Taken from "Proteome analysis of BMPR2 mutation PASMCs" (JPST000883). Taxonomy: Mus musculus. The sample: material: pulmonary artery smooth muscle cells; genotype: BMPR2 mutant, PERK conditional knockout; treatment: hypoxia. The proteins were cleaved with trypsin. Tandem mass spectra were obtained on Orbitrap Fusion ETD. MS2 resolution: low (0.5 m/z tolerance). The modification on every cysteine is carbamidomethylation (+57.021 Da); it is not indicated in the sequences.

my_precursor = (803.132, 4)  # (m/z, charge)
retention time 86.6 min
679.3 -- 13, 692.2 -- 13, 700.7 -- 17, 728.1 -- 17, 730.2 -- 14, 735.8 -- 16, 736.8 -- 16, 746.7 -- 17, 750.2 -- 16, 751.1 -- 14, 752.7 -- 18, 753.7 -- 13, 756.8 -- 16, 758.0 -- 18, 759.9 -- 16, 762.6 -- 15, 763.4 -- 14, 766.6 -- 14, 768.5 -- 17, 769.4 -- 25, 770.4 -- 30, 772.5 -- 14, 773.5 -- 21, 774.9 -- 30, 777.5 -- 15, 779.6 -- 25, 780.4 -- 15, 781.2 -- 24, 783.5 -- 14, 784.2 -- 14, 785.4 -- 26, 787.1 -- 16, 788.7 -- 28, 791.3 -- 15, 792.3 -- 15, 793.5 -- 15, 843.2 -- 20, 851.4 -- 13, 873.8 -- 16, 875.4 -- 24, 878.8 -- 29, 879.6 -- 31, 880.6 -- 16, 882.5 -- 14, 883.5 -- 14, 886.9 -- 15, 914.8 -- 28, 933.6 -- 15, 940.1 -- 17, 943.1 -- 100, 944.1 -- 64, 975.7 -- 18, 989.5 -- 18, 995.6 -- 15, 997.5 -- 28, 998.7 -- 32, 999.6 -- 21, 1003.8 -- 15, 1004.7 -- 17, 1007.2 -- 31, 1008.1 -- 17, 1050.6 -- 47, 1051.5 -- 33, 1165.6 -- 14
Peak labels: y17^2 943.1, y18^2 +Q 1007.2, y19^2 +S 1050.6, b7 769.4, b8 +I 882.5, b9 +D 997.5
Sequence: VQLDLAEIDLSQGAAQWYDLMDDRDKGGS, probability 90%
Chemical formula: C137H213N37O50S | Bond coverage: 6 of 28 | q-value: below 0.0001 | Observed mass: 3208.499 Da